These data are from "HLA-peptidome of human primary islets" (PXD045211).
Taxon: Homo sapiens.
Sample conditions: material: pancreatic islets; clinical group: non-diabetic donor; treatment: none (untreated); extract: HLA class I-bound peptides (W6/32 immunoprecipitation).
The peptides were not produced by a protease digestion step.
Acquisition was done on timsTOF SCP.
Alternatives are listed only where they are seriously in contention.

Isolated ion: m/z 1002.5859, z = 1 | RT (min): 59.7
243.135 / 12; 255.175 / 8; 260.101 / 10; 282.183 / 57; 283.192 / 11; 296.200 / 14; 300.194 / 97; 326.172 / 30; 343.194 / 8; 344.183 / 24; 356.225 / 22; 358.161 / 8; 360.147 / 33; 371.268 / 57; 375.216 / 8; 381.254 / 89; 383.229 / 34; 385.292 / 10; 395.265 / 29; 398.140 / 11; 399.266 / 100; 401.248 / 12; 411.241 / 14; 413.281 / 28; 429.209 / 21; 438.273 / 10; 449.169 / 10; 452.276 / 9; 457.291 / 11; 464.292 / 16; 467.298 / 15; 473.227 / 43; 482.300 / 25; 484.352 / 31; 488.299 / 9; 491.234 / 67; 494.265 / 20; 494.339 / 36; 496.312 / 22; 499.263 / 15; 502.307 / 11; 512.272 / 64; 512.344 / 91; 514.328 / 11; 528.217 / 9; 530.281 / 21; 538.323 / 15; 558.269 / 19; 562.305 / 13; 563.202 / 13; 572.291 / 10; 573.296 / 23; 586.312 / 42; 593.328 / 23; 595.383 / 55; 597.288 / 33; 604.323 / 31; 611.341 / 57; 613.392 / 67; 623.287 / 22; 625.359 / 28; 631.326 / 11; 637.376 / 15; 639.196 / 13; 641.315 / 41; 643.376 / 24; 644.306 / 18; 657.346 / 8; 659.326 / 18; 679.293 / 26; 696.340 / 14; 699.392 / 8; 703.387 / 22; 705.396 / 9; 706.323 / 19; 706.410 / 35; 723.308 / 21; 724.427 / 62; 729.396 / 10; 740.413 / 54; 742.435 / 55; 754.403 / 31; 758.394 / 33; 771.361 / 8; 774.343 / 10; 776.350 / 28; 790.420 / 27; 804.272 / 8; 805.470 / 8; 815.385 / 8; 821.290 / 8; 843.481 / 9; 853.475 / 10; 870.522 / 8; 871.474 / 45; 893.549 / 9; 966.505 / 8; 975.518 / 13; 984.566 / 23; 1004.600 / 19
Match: VLSVITEEL 0.99
PTMs: none | Elemental formula: C45H79N9O16 | Monoisotopic mass: 1001.5645 Da | Taxon: Homo sapiens | Neutral mass: 1001.579 Da
Assigned peaks: b3 300.194; b5 512.344; b4-H2O 381.254; y4 491.234; b6 613.392; b7-H2O 724.427; b7 742.435; b6-H2O 595.383; b8 871.474; y4-H2O 473.227; y5-H2O 586.312; b5-H2O 494.339; y5 604.323; a5 484.352; int(ITE-H2O) 326.172; int(LSVI) 413.281; y7 790.420; int(ITE) 344.183; precursor-H2O 984.566; y6 703.387; y2-H2O 243.135; b8-H2O 853.475; a8 843.481